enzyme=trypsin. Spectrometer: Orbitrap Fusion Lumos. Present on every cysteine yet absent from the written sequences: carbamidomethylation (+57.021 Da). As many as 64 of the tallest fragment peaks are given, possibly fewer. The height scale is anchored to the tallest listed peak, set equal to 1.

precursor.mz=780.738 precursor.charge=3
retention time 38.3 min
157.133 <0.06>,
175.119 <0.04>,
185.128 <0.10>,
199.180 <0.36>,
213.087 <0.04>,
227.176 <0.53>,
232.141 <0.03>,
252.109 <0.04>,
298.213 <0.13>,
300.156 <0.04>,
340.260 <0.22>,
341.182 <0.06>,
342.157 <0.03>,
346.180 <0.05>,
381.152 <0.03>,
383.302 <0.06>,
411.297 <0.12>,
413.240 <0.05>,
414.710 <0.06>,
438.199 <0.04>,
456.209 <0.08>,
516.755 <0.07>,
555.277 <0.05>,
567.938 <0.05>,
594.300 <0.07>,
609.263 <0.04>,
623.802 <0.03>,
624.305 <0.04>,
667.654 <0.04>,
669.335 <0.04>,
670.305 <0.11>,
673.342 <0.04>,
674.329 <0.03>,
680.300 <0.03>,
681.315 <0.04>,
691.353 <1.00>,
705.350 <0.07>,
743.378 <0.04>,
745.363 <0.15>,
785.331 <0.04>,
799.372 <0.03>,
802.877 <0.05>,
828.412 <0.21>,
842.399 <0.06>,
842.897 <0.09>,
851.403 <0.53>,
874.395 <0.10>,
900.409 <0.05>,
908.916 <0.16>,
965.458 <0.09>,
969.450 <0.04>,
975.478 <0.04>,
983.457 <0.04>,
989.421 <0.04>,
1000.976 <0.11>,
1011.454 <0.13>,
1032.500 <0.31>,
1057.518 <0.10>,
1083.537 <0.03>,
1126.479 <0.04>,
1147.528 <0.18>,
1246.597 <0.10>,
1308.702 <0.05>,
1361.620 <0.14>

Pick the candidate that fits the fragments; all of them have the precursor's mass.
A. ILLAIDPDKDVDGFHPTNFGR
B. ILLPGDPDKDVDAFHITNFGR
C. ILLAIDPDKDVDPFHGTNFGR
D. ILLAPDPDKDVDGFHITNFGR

A.

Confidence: very strong
Fragment annotation: 157.133 is internal-LA-28 | 175.119 is y1 | 185.128 is internal-LA | 199.180 is a2 | 213.087 is internal-DP | 227.176 is b2 | 232.141 is y2 | 298.213 is internal-LLA | 300.156 is internal-AID | 340.260 is b3 | 341.182 is internal-PDK | 342.157 is internal-GFH | 346.180 is y6^2 | 383.302 is a4 | 411.297 is b4 | 413.240 is internal-LAID | 414.710 is y7^2 | 456.209 is internal-DPDK | 516.755 is y9^2 | 555.277 is internal-PDKDV | 594.300 is y5 | 623.802 is y11^2 | 624.305 is y11^2 13C | 667.654 is y18^3 | 670.305 is internal-PDKDVD | 673.342 is y6-18 | 674.329 is y6-17 | 681.315 is y12^2 | 691.353 is y6 | 705.350 is y19^3 | 745.363 is y13^2 | 802.877 is y14^2 | 828.412 is y7 | 842.399 is y15-18^2 | 842.897 is y15-17^2 | 851.403 is y15^2 | 900.409 is y16-17^2 | 908.916 is y16^2 | 965.458 is y17^2 | 975.478 is y8 | 1000.976 is y18^2 | 1032.500 is y9 | 1057.518 is y19^2 | 1083.537 is b20^2 | 1147.528 is y10 | 1246.597 is y11 | 1308.702 is b12 | 1361.620 is y12